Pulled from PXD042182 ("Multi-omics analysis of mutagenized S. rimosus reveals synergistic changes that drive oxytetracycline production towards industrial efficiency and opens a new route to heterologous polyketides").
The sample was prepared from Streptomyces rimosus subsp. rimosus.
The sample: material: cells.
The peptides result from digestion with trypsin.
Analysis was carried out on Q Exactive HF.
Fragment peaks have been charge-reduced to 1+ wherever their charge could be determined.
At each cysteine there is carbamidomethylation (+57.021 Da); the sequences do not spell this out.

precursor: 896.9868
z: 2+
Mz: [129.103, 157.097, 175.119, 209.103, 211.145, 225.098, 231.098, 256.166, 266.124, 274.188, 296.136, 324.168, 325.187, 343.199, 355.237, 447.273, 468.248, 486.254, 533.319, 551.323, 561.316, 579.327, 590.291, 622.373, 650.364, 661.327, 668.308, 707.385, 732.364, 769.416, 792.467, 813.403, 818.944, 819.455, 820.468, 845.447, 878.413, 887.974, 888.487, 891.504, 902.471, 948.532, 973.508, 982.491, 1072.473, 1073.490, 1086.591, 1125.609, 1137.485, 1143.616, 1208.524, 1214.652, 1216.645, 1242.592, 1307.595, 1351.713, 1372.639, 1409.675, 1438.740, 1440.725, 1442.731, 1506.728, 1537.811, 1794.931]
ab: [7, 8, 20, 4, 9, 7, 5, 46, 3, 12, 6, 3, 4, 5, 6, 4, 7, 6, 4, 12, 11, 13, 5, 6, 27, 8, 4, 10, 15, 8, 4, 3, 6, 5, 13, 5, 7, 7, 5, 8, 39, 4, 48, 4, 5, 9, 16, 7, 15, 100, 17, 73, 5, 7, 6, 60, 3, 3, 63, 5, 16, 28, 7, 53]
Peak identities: a2 at 129.10, b2 at 157.10, y1 at 175.12, internal HA at 209.10, internal SH at 225.10, b3 at 256.17, internal HAG at 266.12, internal SHA at 296.14, internal VSH at 324.17, internal LAAS at 343.20, b4 at 355.24, b6-H2O at 561.32, b6 at 579.33, y5 at 590.29, a7 at 622.37, b7 at 650.36, y6 at 661.33, b8 at 707.39, y7 at 732.36, y16++ at 769.42, y17++ at 818.94, b9 at 820.47, y8 at 845.45, b10 at 891.50, y9 at 902.47, b11 at 948.53, y10 at 973.51, y11 at 1086.59, y12-H2O at 1125.61, y12 at 1143.62, y13 at 1214.65, y14 at 1351.71, y15 at 1438.74, y16 at 1537.81
Interpretation: GVVVSHAGLAGLAASQAER
Probability correct: 99%
Formula: C76H129N25O25; Calculated mass: 1791.9591 Da; Error: -0.1 ppm; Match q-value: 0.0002; Order not shown by the fragments: G1-V2, S15-E18